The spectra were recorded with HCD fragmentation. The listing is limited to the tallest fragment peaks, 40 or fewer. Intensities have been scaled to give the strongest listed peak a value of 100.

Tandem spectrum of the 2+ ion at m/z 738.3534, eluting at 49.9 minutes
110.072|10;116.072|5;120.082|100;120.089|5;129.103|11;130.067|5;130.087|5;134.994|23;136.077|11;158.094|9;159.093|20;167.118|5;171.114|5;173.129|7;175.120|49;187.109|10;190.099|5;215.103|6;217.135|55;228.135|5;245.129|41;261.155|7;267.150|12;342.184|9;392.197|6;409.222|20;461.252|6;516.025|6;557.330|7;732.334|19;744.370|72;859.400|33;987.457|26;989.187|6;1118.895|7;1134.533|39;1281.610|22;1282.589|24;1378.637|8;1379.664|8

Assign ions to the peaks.
y1	175.120
y3	409.222
y6	744.370
y7	859.400
y8	987.457
y9	1134.533
y10	1281.610
y11	1378.637
b3	342.184
b6	732.334
y1-NH3	158.094
y3-NH3	392.197
a2	167.118
int(PF-CO)	217.135
int(PF)	245.129
immonium F	120.082

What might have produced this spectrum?
PPFFQN[+0.9840]STFSFR
Conf.: 99%
Other contenders: none in contention

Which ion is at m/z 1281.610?
The peak at m/z 1281.610 is assigned to y10, which represents the last 10 residues (FFQNSTFSFR), charge 1+.

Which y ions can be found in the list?
y1, y3, y6, y7, y8, y9, y10 and y11.